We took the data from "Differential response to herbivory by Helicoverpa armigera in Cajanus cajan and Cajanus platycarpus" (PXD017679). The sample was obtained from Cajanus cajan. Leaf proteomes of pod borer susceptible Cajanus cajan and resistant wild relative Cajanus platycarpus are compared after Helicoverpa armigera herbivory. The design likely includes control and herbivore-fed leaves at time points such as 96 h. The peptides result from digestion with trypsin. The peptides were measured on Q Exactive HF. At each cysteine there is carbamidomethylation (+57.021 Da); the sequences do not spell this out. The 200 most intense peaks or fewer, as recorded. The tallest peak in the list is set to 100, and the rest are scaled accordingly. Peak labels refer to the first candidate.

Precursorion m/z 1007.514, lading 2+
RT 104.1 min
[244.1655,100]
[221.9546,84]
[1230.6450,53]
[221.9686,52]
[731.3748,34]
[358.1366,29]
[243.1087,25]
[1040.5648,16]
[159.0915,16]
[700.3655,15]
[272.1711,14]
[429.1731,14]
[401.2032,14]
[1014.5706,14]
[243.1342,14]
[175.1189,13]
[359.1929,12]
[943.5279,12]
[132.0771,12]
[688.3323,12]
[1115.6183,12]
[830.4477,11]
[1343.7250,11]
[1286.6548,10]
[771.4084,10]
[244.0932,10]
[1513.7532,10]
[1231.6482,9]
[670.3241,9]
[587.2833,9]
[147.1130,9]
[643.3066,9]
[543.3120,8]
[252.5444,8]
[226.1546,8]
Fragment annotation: y1 +K 147.1130, y2 +P 244.1655, y3 +D 359.1929, y5 +LA 543.3120, y7 +GM 731.3748, y8 +V 830.4477, y9 +I 943.5279, y10 +A 1014.5706, y11 +T 1115.6183, y12 +D 1230.6450, y13 +I 1343.7250, b2 +LE 243.1342, y2-H2O 226.1546, int NQ 243.1087, int EN 244.0932, int NQD 358.1366, int AIDT 401.2032, int NQDA 429.1731, y12 isotope 1231.6482
Candidates:
1) LENQDAIDTAIVGMLADPK [very high]
Formula: C86H144N22O31S; Matched intensity: 57%; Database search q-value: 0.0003